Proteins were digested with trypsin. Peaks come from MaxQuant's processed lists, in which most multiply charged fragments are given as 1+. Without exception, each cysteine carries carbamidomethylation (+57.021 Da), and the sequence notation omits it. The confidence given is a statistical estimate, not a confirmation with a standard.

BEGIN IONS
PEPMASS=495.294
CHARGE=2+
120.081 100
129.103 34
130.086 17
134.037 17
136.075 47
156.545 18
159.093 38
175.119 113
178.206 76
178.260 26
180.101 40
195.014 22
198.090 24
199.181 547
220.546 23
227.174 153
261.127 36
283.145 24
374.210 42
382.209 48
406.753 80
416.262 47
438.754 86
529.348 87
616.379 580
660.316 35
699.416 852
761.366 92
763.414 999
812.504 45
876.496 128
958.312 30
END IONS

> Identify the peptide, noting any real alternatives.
{"IIM[Oxidation]SLQLR": 0.99}

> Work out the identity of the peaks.
175.119 -> y1 | 199.181 -> a2 | 227.174 -> b2 | 261.127 -> int(IM[Oxidation]) | 374.210 -> b3 | 382.209 -> y6++ | 406.753 -> y7-CH4SO++ | 416.262 -> y3 | 438.754 -> y7++ | 529.348 -> y4 | 616.379 -> y5 | 699.416 -> y6-CH4SO | 763.414 -> y6 | 812.504 -> y7-CH4SO | 876.496 -> y7

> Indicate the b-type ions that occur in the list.
b2 and b3.